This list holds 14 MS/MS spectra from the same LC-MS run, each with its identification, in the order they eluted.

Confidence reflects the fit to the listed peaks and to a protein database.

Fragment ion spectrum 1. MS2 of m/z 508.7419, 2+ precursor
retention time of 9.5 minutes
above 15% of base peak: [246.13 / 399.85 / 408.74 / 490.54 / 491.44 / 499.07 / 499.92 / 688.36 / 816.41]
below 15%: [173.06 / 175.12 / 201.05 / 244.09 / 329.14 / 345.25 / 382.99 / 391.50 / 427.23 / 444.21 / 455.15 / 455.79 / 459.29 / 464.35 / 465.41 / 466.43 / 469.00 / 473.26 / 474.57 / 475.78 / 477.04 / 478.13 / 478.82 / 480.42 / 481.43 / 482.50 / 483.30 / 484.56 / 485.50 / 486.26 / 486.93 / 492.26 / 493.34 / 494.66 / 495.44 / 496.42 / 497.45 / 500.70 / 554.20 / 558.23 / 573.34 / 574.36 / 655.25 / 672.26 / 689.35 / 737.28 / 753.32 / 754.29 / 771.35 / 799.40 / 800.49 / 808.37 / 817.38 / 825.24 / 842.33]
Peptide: AEQDNNVAR - very high
Share of listed intensity explained: 64%; Bonds covered: 8 of 8; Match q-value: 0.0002; Residues whose order the peaks leave open: none
Annotation:
175.12: y1
246.13: y2
345.25: y3
459.29: y4
573.34: y5
688.36: y6
816.41: y7
408.74: y7++
473.26: y8++
201.05: b2
329.14: b3
444.21: b4
558.23: b5
672.26: b6
771.35: b7
842.33: b8
799.40: y7-NH3
399.85: y7-H2O++
655.25: b6-NH3
753.32: b7-H2O
754.29: b7-NH3
173.06: a2
499.92: p-H2O++
574.36: y5 13C
689.35: y6 13C
800.49: y7-NH3 13C
817.38: y7 13C

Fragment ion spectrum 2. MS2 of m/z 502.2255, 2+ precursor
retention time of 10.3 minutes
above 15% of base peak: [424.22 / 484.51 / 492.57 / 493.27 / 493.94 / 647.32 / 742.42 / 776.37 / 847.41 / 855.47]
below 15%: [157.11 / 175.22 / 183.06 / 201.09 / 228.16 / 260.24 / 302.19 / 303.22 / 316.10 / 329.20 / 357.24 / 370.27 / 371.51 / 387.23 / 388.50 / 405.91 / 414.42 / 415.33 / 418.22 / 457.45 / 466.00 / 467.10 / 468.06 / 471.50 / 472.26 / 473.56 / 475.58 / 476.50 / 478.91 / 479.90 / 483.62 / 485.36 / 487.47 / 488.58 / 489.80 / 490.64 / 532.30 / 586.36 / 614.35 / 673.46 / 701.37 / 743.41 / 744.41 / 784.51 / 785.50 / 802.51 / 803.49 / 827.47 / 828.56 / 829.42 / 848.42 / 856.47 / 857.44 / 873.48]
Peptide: GVAEDNDGAR - very high
Share of listed intensity explained: 50%; Bonds covered: 7 of 9; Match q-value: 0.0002; Residues whose order the peaks leave open: G1-V2, G8-A9
Annotation:
175.22: y1
303.22: y3
418.22: y4
532.30: y5
647.32: y6
776.37: y7
847.41: y8
424.22: y8++
228.16: b3
357.24: b4
472.26: b5
586.36: b6
701.37: b7
415.33: y8-H2O++
329.20: a4
493.27: p-H2O++
848.42: y8 13C

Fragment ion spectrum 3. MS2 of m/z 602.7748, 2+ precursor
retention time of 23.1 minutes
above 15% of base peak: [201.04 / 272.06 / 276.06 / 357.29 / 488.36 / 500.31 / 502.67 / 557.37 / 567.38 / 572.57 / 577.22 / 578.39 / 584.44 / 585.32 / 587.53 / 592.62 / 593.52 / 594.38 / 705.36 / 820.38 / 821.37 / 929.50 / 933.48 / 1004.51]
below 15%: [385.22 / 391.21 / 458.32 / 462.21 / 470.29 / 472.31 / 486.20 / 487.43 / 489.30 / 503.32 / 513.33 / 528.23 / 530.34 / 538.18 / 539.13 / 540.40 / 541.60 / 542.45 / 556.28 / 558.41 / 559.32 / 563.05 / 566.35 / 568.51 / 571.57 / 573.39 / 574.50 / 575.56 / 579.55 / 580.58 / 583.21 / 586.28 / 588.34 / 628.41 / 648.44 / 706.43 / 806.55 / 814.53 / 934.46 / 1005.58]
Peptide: AEALDGADADTR - very high
Share of listed intensity explained: 53%; Bonds covered: 10 of 11; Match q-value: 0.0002; Residues whose order the peaks leave open: T11-R12
Annotation:
276.06: y2
391.21: y3
462.21: y4
577.22: y5
648.44: y6
705.36: y7
820.38: y8
933.48: y9
1004.51: y10
567.38: y11++
201.04: b2
272.06: b3
385.22: b4
500.31: b5
557.37: b6
628.41: b7
814.53: b9
929.50: b10
458.32: y9-H2O++
539.13: b6-H2O
357.29: a4
472.31: a5
593.52: p-H2O++
578.39: y5 13C
706.43: y7 13C
821.37: y8 13C
934.46: y9 13C
1005.58: y10 13C

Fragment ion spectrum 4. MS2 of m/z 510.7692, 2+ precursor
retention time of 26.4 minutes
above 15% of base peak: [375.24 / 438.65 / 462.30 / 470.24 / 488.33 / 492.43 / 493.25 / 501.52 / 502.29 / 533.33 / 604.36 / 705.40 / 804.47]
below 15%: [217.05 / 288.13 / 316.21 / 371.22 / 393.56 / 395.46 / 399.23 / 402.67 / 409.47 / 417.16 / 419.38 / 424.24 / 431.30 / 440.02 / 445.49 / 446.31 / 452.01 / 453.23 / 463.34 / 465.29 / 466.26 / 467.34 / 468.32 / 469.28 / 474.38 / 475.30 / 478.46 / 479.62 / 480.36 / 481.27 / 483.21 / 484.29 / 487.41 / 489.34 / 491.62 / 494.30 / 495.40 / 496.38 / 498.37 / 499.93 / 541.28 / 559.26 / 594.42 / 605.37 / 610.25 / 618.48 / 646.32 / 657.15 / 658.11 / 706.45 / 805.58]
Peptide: TDVTAASSLR - very high
Share of listed intensity explained: 53%; Bonds covered: 6 of 9; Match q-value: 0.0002; Residues whose order the peaks leave open: T1-D2, S8-R10
Annotation:
375.24: y3
462.30: y4
533.33: y5
604.36: y6
705.40: y7
804.47: y8
402.67: y8++
217.05: b2
316.21: b3
417.16: b4
488.33: b5
559.26: b6
646.32: b7
399.23: b4-H2O
470.24: b5-H2O
541.28: b6-H2O
501.52: p-H2O++
463.34: y4 13C
489.34: b5 13C
605.37: y6 13C
706.45: y7 13C
805.58: y8 13C

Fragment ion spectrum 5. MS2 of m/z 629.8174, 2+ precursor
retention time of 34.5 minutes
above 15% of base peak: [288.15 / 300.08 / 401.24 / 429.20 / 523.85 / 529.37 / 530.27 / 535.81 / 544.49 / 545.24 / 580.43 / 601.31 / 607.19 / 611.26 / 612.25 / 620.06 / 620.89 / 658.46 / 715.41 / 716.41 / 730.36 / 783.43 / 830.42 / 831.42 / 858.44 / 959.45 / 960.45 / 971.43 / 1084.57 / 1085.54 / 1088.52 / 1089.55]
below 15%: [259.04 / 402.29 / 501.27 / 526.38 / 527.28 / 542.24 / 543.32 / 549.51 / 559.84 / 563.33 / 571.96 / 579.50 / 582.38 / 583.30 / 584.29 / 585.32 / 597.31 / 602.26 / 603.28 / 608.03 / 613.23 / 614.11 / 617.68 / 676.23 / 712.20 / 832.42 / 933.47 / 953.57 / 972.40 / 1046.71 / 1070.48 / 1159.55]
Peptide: VAEEDGEQILR - very high
Share of listed intensity explained: 64%; Bonds covered: 10 of 10; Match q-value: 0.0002; Residues whose order the peaks leave open: none
Annotation:
288.15: y2
401.24: y3
529.37: y4
658.46: y5
715.41: y6
830.42: y7
959.45: y8
1088.52: y9
1159.55: y10
580.43: y10++
300.08: b3
429.20: b4
601.31: b6
730.36: b7
858.44: b8
971.43: b9
1084.57: b10
1070.48: y9-H2O
526.38: b5-H2O
712.20: b7-H2O
953.57: b9-H2O
620.89: p-H2O++
402.29: y3 13C
530.27: y4 13C
716.41: y6 13C
831.42: y7 13C
960.45: y8 13C
972.40: b9 13C
1085.54: b10 13C
1089.55: y9 13C

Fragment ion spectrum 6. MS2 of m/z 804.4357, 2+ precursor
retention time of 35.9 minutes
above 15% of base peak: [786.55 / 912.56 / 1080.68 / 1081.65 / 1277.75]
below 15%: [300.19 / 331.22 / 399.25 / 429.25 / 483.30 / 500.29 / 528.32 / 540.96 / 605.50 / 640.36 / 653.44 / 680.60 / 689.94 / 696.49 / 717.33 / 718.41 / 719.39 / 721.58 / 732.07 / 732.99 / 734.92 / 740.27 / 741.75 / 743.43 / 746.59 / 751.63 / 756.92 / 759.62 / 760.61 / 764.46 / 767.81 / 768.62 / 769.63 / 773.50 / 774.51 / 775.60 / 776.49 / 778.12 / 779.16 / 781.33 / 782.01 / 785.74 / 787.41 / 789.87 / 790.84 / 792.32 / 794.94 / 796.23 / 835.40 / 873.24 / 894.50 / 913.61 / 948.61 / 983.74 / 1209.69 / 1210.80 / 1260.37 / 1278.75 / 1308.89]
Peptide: AVEVEPAPVTANVPSK - very high
Share of listed intensity explained: 55%; Bonds covered: 7 of 15; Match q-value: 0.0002; Residues whose order the peaks leave open: A1-V2, P8-V13, P14-K16
Annotation:
331.22: y3
912.56: y9
983.74: y10
1080.68: y11
540.96: y11++
1209.69: y12
605.50: y12++
1308.89: y13
719.39: y14++
300.19: b3
399.25: b4
528.32: b5
696.49: b7
1277.75: b13
894.50: y9-H2O
500.29: a5
913.61: y9 13C
1081.65: y11 13C
1210.80: y12 13C
1278.75: b13 13C

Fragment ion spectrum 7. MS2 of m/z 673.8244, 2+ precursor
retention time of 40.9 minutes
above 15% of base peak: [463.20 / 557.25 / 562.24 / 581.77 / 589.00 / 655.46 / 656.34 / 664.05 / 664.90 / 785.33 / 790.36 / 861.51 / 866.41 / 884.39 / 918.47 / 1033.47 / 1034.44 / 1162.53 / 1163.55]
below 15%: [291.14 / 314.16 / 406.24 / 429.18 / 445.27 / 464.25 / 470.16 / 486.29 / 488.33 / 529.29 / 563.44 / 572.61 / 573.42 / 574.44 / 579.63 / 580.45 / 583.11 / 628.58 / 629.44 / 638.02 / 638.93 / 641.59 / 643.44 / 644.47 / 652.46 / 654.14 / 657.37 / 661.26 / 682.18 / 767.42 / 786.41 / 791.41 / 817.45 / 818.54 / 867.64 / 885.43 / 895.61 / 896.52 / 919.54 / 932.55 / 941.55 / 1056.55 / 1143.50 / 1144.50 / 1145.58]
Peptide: ALEDGADLVGDSGK - very high
Share of listed intensity explained: 69%; Bonds covered: 10 of 13; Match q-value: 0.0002; Source protein: RNA-binding protein (FQA18_14855, A0A558G807); Residues whose order the peaks leave open: A1-L2, D7-L8, G13-K14
Annotation:
291.14: y3
406.24: y4
463.20: y5
562.24: y6
790.36: y8
861.51: y9
918.47: y10
1033.47: y11
1162.53: y12
581.77: y12++
314.16: b3
429.18: b4
486.29: b5
557.25: b6
785.33: b8
884.39: b9
941.55: b10
1056.55: b11
1143.50: b12
445.27: y5-H2O
1144.50: y12-H2O
767.42: b8-H2O
866.41: b9-H2O
529.29: a6
664.90: p-H2O++
464.25: y5 13C
786.41: b8 13C
791.41: y8 13C
885.43: b9 13C
919.54: y10 13C
1034.44: y11 13C
1163.55: y12 13C

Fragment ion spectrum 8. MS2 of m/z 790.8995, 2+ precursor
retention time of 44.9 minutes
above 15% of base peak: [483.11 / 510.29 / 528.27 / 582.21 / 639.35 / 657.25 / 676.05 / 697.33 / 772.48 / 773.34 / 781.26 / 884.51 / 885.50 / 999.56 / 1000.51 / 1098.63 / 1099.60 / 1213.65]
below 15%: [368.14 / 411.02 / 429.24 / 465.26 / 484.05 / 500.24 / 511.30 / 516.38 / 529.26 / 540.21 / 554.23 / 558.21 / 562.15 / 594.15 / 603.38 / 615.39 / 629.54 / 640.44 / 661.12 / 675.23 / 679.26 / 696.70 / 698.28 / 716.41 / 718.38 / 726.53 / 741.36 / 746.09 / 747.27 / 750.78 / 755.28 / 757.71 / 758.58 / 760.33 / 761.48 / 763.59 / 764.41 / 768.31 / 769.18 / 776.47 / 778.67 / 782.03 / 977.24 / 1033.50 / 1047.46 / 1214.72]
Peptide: [Acetyl]-STHDVDPATVEVIR - very high
Share of listed intensity explained: 55%; Bonds covered: 9 of 13; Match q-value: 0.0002; Source protein: Hydantoinase B/oxoprolinase family protein (JK351_17780, A0A8T5C564); Residues whose order the peaks leave open: P7-A8, E11-R14
Annotation:
516.38: y4
615.39: y5
716.41: y6
884.51: y8
999.56: y9
500.24: y9++
1098.63: y10
1213.65: y11
676.05: y12++
726.53: y13++
368.14: b3
483.11: b4
582.21: b5
697.33: b6
465.26: b4-H2O
679.26: b6-H2O
776.47: b7-H2O
1047.46: b10-H2O
554.23: a5
484.05: b4 13C
698.28: b6 13C
885.50: y8 13C
1000.51: y9 13C
1099.60: y10 13C
1214.72: y11 13C

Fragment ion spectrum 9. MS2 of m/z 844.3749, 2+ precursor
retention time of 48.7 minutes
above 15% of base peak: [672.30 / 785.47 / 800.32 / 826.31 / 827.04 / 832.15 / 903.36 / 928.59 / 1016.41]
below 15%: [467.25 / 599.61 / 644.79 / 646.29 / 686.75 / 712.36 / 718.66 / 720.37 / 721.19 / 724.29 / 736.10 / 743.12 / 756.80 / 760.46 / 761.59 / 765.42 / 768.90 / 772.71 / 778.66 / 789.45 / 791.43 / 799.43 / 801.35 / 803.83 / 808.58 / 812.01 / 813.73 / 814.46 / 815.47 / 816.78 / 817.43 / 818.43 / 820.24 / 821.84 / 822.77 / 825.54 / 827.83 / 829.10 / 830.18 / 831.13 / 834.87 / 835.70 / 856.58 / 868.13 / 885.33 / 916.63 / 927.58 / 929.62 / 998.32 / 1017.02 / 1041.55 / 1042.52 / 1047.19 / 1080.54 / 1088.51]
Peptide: [Acetyl]-SDDGSAADAALPDGVER - high
Share of listed intensity explained: 39%; Bonds covered: 5 of 16; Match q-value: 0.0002; Source protein: Fibrillarin-like rRNA/tRNA 2'-O-methyltransferase (flpA, A0A8T5CZ49); Residues whose order the peaks leave open: S1-A7, P12-R17
Annotation:
672.30: y6
785.47: y7
856.58: y8
927.58: y9
1042.52: y10
646.29: b7
903.36: b10
1016.41: b11
885.33: b10-H2O

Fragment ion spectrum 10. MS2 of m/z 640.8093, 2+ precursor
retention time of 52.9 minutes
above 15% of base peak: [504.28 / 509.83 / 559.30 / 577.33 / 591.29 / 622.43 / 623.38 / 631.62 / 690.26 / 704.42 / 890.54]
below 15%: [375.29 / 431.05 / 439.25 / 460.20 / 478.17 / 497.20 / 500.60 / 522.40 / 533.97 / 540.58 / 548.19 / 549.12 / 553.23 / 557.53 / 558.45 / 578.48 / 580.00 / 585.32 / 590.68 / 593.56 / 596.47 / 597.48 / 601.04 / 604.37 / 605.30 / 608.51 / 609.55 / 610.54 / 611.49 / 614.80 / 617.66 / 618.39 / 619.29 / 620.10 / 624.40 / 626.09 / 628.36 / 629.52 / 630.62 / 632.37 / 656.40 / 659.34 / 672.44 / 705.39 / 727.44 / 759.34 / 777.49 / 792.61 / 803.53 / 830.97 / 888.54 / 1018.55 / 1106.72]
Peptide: DFQSVISEEAR - very high
Share of listed intensity explained: 49%; Bonds covered: 7 of 10; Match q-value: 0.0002; Source protein: Tryptophan synthase beta chain (trpB, P18285); Residues whose order the peaks leave open: D1-F2, E9-R11
Annotation:
375.29: y3
504.28: y4
591.29: y5
704.42: y6
803.53: y7
890.54: y8
509.83: y9++
478.17: b4
577.33: b5
690.26: b6
777.49: b7
460.20: b4-H2O
559.30: b5-H2O
672.44: b6-H2O
759.34: b7-H2O
888.54: b8-H2O
631.62: p-H2O++
578.48: b5 13C
705.39: y6 13C

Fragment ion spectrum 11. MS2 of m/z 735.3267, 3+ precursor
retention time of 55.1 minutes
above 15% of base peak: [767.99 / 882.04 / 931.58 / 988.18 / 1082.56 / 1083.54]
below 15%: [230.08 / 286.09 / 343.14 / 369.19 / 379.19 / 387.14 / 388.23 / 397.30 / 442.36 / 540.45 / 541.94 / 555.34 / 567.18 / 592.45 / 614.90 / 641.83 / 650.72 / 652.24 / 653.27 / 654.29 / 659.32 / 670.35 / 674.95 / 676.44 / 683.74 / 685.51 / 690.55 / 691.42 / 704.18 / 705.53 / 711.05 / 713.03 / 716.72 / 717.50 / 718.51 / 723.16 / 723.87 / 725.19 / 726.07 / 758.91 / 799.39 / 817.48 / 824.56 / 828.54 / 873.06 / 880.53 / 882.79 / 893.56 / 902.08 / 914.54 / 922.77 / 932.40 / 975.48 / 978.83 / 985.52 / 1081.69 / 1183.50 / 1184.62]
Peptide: DNLVDLADTDHDPTDYDAAK - high
Share of listed intensity explained: 49%; Bonds covered: 7 of 19; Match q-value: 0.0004; Source protein: 2-oxoacid:ferredoxin oxidoreductase subunit beta (G3A49_04440, A0A6C0UWU9); Residues whose order the peaks leave open: D1-N2, A7-D8, T9-D12, P13-K20
Annotation:
880.53: y8
674.95: y12++
767.99: y14++
824.56: y15++
882.04: y16++
931.58: y17++
988.18: y18++
230.08: b2
343.14: b3
442.36: b4
670.35: b6
387.14: y4-NH3
388.23: y4-NH3 13C

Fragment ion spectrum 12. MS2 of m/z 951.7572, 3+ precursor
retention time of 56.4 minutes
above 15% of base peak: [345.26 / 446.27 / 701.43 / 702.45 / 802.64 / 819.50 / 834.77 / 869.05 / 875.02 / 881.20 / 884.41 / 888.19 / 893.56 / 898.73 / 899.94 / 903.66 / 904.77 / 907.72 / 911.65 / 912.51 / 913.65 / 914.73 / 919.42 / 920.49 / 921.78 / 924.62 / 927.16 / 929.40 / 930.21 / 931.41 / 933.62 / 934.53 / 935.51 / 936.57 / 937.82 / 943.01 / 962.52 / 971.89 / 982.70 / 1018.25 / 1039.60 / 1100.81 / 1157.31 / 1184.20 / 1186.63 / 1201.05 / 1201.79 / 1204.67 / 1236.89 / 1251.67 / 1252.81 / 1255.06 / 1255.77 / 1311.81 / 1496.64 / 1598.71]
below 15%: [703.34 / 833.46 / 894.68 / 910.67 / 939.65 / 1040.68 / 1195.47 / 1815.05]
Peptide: AAAPASAGDAEPELTAEDFGYDEETPTK - high
Share of listed intensity explained: 36%; Bonds covered: 9 of 27; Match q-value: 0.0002; Source protein: GNAT family N-acetyltransferase (FQA18_02080, A0A558GER0); Residues whose order the peaks leave open: A1-A5, S6-E11, P12-L14, T15-D18, D22-E24, P26-K28
Annotation:
345.26: y3
446.27: y4
819.50: y7
982.70: y8
1039.60: y9
1186.63: y10
971.89: y17++
1236.89: y23++
912.51: b11
1251.67: b14
834.77: b18++
1815.05: b19
936.57: b20++
1018.25: b21++
1204.67: b24++
1255.06: b25++
962.52: y17-H2O++
1184.20: y22-H2O++
1311.81: y25-H2O++
913.65: b11 13C
1040.68: y9 13C

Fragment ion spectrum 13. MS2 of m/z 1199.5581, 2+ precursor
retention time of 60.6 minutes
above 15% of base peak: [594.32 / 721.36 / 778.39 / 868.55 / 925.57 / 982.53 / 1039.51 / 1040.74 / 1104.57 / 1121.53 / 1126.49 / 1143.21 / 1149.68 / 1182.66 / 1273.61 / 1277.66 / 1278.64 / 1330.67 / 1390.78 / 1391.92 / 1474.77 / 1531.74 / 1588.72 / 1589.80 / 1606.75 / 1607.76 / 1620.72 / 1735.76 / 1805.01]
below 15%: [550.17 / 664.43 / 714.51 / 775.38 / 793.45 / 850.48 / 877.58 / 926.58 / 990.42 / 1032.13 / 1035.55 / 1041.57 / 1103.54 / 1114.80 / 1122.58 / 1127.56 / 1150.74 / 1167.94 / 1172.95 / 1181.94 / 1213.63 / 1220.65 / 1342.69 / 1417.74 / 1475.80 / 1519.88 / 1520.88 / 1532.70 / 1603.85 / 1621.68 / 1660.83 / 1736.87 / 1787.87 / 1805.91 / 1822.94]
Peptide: AADGSENFSEIGANSAVAISM[Oxidation]AAAK - high
Share of listed intensity explained: 44%; Bonds covered: 9 of 24; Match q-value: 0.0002; Residues whose order the peaks leave open: A1-F8, S15-V17, A18-I19, S20-K25
Annotation:
594.32: y6
778.39: y8
1035.55: y11
1149.68: y12
1220.65: y13
1277.66: y14
1390.78: y15
1519.88: y16
1606.75: y17
1121.53: b11
1620.72: b17
1805.01: b19
775.38: b8-NH3
990.42: b10-H2O
1103.54: b11-H2O
1104.57: b11-NH3
1787.87: b19-NH3
877.58: y9 or y18++
1122.58: b11 13C
1150.74: y12 13C
1278.64: y14 13C
1391.92: y15 13C
1520.88: y16 13C
1607.76: y17 13C
1621.68: b17 13C
1805.91: b19 13C

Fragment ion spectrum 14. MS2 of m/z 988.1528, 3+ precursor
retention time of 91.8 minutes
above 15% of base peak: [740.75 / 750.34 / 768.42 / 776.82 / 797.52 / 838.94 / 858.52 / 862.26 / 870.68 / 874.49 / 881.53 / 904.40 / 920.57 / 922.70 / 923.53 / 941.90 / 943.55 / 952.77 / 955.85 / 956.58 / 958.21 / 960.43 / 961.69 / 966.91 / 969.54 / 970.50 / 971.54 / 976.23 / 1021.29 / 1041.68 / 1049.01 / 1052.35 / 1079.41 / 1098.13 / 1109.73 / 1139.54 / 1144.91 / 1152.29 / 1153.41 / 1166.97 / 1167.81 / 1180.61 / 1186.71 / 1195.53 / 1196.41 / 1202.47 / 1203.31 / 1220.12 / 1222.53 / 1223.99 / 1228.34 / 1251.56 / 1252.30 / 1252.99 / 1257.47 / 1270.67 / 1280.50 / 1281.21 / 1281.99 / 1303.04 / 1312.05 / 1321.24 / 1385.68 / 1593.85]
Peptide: DPQFGPLM[Oxidation]M[Oxidation]FGLGGIFVEILEDTTFR - high
Share of listed intensity explained: 26%; Bonds covered: 9 of 25; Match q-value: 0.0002; Residues whose order the peaks leave open: D1-G14, E18-I19, E21-D22, F25-R26
Annotation:
768.42: y6
881.53: y7
1222.53: y10
740.75: b14++
1593.85: b15
797.52: b15++
920.57: b17++
1041.68: b19++
1098.13: b20++
1220.12: b22++
1270.67: b23++
1321.24: b24++
1385.68: b25-H2O++
1312.05: y23++ or b24-H2O++

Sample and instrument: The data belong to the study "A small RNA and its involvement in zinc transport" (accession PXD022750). The origin of the sample is Haloferax volcanii. Conditions of this sample: strain: H66; genotype: wild type; material: cells; extract: cytosolic fraction; medium: Hv-Ca medium with uracil; time: exponential phase (OD650 0.6-0.74). The peptides come from proteins digested with trypsin. MS2 spectra: CID, acquired on LTQ Orbitrap Velos. MS2 resolution: low (0.5 m/z tolerance).